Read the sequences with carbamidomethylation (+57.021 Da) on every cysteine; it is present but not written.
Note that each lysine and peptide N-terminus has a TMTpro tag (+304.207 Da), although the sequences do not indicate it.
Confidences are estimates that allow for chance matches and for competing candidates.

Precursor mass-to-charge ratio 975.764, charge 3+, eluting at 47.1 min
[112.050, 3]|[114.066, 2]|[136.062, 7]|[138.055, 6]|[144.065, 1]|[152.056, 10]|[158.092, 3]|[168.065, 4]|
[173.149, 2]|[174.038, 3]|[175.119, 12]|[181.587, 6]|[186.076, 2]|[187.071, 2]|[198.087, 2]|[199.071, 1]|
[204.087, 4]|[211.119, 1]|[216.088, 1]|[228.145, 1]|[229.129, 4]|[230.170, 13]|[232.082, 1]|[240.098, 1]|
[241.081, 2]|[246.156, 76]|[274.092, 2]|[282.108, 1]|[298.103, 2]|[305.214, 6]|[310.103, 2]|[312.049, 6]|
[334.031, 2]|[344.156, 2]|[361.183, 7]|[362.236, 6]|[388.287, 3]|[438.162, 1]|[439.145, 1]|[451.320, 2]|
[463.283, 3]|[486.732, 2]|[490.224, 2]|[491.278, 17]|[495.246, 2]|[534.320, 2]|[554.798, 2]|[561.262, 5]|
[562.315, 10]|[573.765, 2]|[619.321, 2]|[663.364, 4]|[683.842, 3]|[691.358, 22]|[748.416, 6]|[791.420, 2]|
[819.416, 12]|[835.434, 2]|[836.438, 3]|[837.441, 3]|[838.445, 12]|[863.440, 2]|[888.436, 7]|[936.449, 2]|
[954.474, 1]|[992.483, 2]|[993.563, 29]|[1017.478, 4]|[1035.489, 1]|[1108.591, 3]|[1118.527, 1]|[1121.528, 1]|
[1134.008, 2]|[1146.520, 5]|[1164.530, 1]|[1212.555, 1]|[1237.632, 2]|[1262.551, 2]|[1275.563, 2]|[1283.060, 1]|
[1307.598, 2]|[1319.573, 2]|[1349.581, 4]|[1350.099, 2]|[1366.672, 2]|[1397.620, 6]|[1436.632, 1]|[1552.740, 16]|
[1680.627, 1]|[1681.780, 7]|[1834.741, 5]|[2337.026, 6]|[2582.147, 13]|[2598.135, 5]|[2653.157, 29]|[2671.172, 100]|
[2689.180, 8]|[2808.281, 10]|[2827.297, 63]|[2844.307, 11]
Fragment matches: 175.119 y1 +R, 246.156 y2 +A, 361.183 y3 +D, 490.224 y4 +E, 561.262 y5 +A, 993.563 y6 +K, 1108.591 y7 +D, 554.798 y7++, 1237.632 y8 +E, 619.321 y8++, 1366.672 y9 +E, 683.842 y9++, 1552.740 y11 +GE, 1681.780 y12 +E, 362.236 b1 +G, 491.278 b2 +E, 562.315 b3 +A, 691.358 b4 +E, 819.416 b5 +Q, 1283.060 b17++, 158.092 y1-NH3, 228.145 y2-H2O, 229.129 y2-NH3, 344.156 y3-NH3, 2337.026 y18-H3PO4, 888.436 b6-H3PO4, 1017.478 b7-H3PO4, 1146.520 b8-H3PO4, 1275.563 b9-H3PO4, 1834.741 b14-H3PO4, 2582.147 b18-H3PO4, 463.283 a2, 534.320 a3, 663.364 a4, 791.420 a5, 187.071 internal EG, 748.416 internal EDKA, 305.214 cleaved tag
Peptide call: GEAEQS[Phospho]EEEGEEEDKAEDAR, probability 99%
PTMs: phosphorylation on S6; Elemental formula: C102[13C]14H184N27[15N]4O54P; Monoisotopic mass: 2924.2694 Da; Explained intensity: 45%; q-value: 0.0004; Protein: Microtubule-associated protein 1B (Map1b, P14873); Taxon: Mus musculus

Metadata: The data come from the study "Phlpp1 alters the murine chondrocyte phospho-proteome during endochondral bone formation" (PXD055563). Sample source (organism): Mus musculus. The digesting enzyme was trypsin. The instrument used was Orbitrap Fusion Lumos.